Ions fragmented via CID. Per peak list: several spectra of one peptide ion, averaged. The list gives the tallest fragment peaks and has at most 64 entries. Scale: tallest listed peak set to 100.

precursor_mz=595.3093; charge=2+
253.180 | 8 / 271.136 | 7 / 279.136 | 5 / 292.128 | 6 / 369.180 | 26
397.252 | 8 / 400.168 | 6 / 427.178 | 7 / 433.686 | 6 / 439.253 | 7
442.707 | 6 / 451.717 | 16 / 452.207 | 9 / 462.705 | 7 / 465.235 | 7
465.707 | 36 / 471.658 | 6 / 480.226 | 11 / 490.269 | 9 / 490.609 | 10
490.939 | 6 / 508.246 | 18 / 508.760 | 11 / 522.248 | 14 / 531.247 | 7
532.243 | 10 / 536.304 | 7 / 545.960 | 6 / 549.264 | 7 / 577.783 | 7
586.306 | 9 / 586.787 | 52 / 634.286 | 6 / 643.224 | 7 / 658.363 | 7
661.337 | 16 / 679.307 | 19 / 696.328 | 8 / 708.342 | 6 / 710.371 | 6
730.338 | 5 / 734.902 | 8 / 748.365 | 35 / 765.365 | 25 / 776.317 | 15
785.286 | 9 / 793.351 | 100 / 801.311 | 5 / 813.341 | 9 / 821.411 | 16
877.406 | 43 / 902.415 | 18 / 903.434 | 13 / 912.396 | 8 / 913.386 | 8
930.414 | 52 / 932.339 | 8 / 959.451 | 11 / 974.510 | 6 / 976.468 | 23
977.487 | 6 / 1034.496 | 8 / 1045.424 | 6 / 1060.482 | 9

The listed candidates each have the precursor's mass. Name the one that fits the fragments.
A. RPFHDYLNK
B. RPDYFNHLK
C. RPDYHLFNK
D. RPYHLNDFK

Answer B: RPDYFNHLK. Count of matched b and y ions: 2 for A, 10 for B, 6 for C and 1 for D.

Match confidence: 99%
Interpreted peaks: 793.351 b6, 930.414 b7, 586.787 prec-NH3++, 465.707 b7++, 369.180 b3, 765.365 a6, 679.307 b5, 902.415 a7, 508.246 y8-H2O++, 821.411 y6, 776.317 b6-NH3, 522.248 b8++, 532.243 b4, 586.306 prec-H2O++, 912.396 b7-H2O, 913.386 b7-NH3, 397.252 y3, 658.363 y5